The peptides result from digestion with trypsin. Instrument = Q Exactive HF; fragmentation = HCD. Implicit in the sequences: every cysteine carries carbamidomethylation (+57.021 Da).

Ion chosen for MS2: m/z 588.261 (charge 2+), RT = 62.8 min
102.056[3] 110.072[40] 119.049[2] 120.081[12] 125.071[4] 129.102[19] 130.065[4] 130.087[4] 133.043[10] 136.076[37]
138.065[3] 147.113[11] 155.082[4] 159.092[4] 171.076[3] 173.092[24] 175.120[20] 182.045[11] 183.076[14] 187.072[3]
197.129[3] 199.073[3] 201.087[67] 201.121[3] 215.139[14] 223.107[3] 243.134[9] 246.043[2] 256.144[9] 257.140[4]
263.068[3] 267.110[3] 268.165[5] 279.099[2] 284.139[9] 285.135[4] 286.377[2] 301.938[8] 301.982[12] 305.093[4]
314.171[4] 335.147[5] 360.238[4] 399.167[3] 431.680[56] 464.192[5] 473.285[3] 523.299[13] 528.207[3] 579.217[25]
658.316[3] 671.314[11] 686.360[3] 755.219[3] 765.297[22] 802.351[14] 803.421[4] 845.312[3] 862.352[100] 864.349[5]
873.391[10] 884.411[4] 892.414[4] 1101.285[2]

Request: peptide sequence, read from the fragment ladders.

The precursor's neutral mass is 1174.507 Da, given m/z 588.261 and charge 2+.

Reading from the C-terminal end, the y series starts at water plus a proton (19.018):
y1 175.120: +156.102 = R
y2 335.147: +160.027 = C(+57.02)
y3 464.192: +129.045 = E
y4 579.217: +115.025 = D
y5 765.297: +186.080 = W
y6 862.352: +97.055 = P
MH+ minus the last y ion: 313.16 = residues not identified by this step

The b-ion series, read from the N-terminus, with a start of 1.007 (one proton):
b2 201.087: +200.080 = maybe A + E; order not shown
b3 314.171: +113.084 = L/I

Result: (200.080 Da)LPWDECR, incomplete where a mass is shown. Each L may be isoleucine.

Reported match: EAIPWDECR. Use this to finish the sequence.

EA accounts for the 200.080 gap (calc. 200.080).
Peptide mass: 1174.508 Da (calculated).

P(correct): 99%
Annotation: 102.06 -> a1, 133.04 -> immonium C(cam), 159.09 -> immonium W, 173.09 -> a2, 175.12 -> y1, 183.08 -> b2-H2O, 201.09 -> b2, 256.14 -> int. PW-CO, 284.14 -> int. PW, 314.17 -> b3, 335.15 -> y2, 399.17 -> int. PWD, 431.68 -> y6 2+, 464.19 -> y3, 528.21 -> int. PWDE, 579.22 -> y4, 765.30 -> y5, 862.35 -> y6